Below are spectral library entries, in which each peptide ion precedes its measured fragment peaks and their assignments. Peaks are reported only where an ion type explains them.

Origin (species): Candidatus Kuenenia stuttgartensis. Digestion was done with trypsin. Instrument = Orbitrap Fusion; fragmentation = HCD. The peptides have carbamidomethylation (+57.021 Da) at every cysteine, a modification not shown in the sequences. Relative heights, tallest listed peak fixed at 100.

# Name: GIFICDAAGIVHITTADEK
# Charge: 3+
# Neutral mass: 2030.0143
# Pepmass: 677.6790
120.082 : 100 [immonium F]
129.103 : 10 [y1-H2O]
133.044 : 10 [immonium C(cam)]
143.119 : 56 [a2]
147.114 : 11 [y1]
171.114 : 25 [b2]
233.166 : 63 [int. IF-CO]
258.146 : 23 [y2-H2O]
261.161 : 16 [int. IF]
274.124 : 6 [int. IC]
276.066 : 17 [int. CD]
276.157 : 32 [y2]
315.132 : 7 [int. DAAG]
318.183 : 52 [b3]
347.104 : 30 [int. CDA]
389.151 : 8 [int. ICD]
391.184 : 9 [y3]
418.141 : 10 [int. CDAA]
457.735 : 9 [y8^2]
462.222 : 7 [y4]
563.270 : 10 [y5]
592.323 : 10 [y11^2]
627.842 : 12 [y12^2]
663.360 : 21 [y13^2]
664.318 : 35 [y6]
720.874 : 22 [y14^2]
777.401 : 21 [y7]
791.885 : 5 [y15-H2O^2]
792.381 : 8 [y15-NH3^2]
800.890 : 76 [y15^2]
857.432 : 18 [y16^2]
914.463 : 48 [y8]
930.967 : 9 [y17^2]
1013.532 : 43 [y9]
1126.618 : 8 [y10]
1183.638 : 31 [y11]
1254.676 : 17 [y12]
1325.713 : 8 [y13]
1440.738 : 7 [y14]
END
Match confidence: 0.99

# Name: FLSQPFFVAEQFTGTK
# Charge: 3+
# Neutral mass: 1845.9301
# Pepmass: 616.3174
120.082 : 100 [immonium F]
147.114 : 7 [y1]
173.093 : 6 [int. AE-CO]
201.088 : 9 [int. AE]
216.099 : 8 [int. SQ]
217.135 : 15 [int. PF-CO]
233.166 : 37 [a2]
245.130 : 18 [int. PF]
261.161 : 21 [b2]
305.184 : 21 [y3]
329.148 : 6 [int. AEQ]
392.199 : 23 [int. PFF]
406.232 : 28 [y4]
458.242 : 9 [b4-H2O]
476.253 : 14 [b4]
491.267 : 8 [int. PFFV]
553.301 : 35 [y5]
573.306 : 11 [b5]
663.349 : 8 [y6-H2O]
664.332 : 20 [y6-NH3]
681.360 : 34 [y6]
702.365 : 9 [b6-H2O]
720.375 : 19 [b6]
792.392 : 11 [y7-H2O]
810.403 : 50 [y7]
849.434 : 11 [b7-H2O]
863.429 : 9 [y8-H2O]
867.444 : 19 [b7]
881.441 : 97 [y8]
980.509 : 30 [y9]
1127.579 : 22 [y10]
1371.701 : 5 [y12]
END
Match confidence: 0.99

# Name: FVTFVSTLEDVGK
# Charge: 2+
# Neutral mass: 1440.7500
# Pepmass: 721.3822
120.081 : 53 [immonium F]
130.086 : 4 [y1-NH3]
147.114 : 4 [y1]
201.124 : 6 [int. VT]
204.135 : 15 [y2]
219.150 : 99 [a2]
221.130 : 33 [int. TF-CO]
247.145 : 57 [b2]
249.125 : 30 [int. TF]
303.204 : 14 [y3]
330.183 : 29 [b3-H2O]
348.193 : 38 [b3]
418.232 : 17 [y4]
447.262 : 4 [int. VTFV]
467.267 : 5 [a4]
477.252 : 15 [b4-H2O]
495.263 : 8 [b4]
547.275 : 16 [y5]
576.320 : 4 [b5-H2O]
660.360 : 16 [y6]
761.408 : 19 [y7]
830.429 : 5 [y8-H2O]
848.440 : 100 [y8]
947.509 : 63 [y9]
1094.578 : 33 [y10]
1177.614 : 4 [y11-H2O]
1195.626 : 75 [y11]
END
Match confidence: 0.99

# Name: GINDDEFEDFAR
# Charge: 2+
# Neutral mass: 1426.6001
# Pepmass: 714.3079
120.081 : 11 [immonium F]
143.119 : 100 [a2]
171.114 : 24 [b2]
175.120 : 21 [y1]
202.083 : 8 [int. ND-CO]
228.136 : 5 [int. IN]
230.078 : 24 [int. ND]
245.078 : 5 [int. DE]
246.157 : 14 [y2]
285.157 : 9 [b3]
345.106 : 15 [int. NDD]
393.227 : 41 [y3]
474.150 : 6 [int. NDDE]
508.254 : 33 [y4]
619.287 : 7 [y5-H2O]
637.297 : 52 [y5]
784.367 : 91 [y6]
895.400 : 17 [y7-H2O]
913.410 : 54 [y7]
1010.425 : 5 [y8-H2O]
1028.437 : 73 [y8]
1143.464 : 57 [y9]
1240.481 : 20 [y10-NH3]
1257.508 : 73 [y10]
END
Match confidence: 0.99